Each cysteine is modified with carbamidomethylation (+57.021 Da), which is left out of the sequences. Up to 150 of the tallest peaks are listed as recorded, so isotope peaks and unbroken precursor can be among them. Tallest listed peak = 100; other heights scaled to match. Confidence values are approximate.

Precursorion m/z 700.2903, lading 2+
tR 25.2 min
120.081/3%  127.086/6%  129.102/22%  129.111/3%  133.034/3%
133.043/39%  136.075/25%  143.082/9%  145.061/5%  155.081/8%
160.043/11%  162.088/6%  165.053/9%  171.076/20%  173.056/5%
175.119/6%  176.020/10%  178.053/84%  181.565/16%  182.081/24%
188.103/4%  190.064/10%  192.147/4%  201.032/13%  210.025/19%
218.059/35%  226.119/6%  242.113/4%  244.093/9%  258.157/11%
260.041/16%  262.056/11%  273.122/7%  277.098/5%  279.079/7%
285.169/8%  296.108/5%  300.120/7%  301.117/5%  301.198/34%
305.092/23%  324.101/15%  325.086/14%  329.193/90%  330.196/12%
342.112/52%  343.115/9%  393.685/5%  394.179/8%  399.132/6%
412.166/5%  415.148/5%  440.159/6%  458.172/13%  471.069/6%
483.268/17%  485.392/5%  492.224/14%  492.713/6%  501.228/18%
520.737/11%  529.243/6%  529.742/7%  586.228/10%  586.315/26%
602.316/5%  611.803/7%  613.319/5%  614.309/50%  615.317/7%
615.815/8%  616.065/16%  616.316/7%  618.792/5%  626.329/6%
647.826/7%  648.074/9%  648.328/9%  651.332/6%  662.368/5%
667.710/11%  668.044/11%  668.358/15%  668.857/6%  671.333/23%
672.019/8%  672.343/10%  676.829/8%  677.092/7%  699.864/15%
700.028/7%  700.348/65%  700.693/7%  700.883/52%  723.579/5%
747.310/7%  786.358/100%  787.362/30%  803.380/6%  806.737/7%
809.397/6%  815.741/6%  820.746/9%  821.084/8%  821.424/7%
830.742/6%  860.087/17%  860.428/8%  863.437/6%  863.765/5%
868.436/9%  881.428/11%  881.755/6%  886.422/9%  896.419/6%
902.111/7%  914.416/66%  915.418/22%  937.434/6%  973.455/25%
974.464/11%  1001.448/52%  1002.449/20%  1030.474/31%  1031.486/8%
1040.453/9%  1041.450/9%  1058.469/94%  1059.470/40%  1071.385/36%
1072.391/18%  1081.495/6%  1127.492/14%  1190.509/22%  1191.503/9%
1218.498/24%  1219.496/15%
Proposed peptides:
  RTAPGMGDQSGCY (secure)
Modifications: only the fixed ones
Elemental formula: C55H86N18O21S2
Precursor mass error: +0.3 ppm
Explained intensity: 60%
Measured neutral mass: 1398.566 Da
Annotated peaks:
internal-PG-CO	127.086
imm(C(cam))	133.043
imm(Y)	136.075
internal-SG	145.061
internal-PG	155.081
internal-GD	173.056
y1	182.081
internal-GC-CO	190.064
internal-GC	218.059
internal-APG	226.119
internal-DQ	244.093
b2	258.157
internal-QSG	273.122
internal-GDQ	301.117
a3	301.198
internal-SGC	305.092
y2-H2O	324.101
b3	329.193
b3 13C	330.196
y2	342.112
y2 13C	343.115
b8++	393.685
y3	399.132
internal-PGMGD	458.172
b5	483.268
b10-H2O++	492.224
b10-NH3++	492.713
b10++	501.228
b11-H2O++	520.737
b11++	529.742
internal-PGMGDQ	586.228
a6	586.315
b6	614.309
b6 13C	615.317
b7	671.333
b8	786.358
b8 13C	787.362
a9	886.422
b9	914.416
b9 13C	915.418
a10	973.455
a10 13C	974.464
b10	1001.448
b10 13C	1002.449
a11	1030.474
a11 13C	1031.486
b11-H2O	1040.453
b11-H2O 13C	1041.450
b11	1058.469
b11 13C	1059.470
y10	1071.385
y10 13C	1072.391
a12	1190.509
a12 13C	1191.503
b12	1218.498
b12 13C	1219.496

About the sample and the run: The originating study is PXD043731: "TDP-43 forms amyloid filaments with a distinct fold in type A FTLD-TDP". Biological source: Homo sapiens. The digestion used chymotrypsin. Mass spectrometer: Orbitrap Eclipse. Fragmentation method: HCD.